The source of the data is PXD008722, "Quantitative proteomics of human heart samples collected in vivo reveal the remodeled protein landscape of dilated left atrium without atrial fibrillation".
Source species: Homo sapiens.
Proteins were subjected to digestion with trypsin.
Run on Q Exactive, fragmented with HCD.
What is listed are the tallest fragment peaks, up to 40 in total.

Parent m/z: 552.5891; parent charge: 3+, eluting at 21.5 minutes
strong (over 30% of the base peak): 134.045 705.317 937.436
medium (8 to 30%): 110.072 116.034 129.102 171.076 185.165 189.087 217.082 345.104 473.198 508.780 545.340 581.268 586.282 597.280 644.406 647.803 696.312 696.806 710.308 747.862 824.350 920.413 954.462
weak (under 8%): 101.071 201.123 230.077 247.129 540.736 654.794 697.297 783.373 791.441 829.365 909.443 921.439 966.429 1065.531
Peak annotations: 110.072: H immonium | 116.034: y1-H2O | 134.045: y1 | 189.087: a2 | 217.082: b2 | 230.077: int GGD | 247.129: y2 | 345.104: int GGDD | 581.268: b5 | 647.803: b12 2+ | 654.794: y12-H2O 2+ | 696.312: b13-H2O 2+ | 696.806: b13-NH3 2+ | 705.317: b13 2+ | 710.308: b6 | 824.350: b7 | 909.443: a8 | 920.413: b8-NH3 | 937.436: b8 | 1065.531: b9
Top candidate: TDLNHENLKGGDDLD
Confidence in the match: very high
Alternatives: none in contention
Formula: C67H106N20O29 | Monoisotopic mass: 1654.7435 Da | Mass error: +1.2 ppm | Species: Homo sapiens | Cleavage: one end was not made by the enzyme | Order not shown by the fragments: T1-D2, L3-H5, G10-D12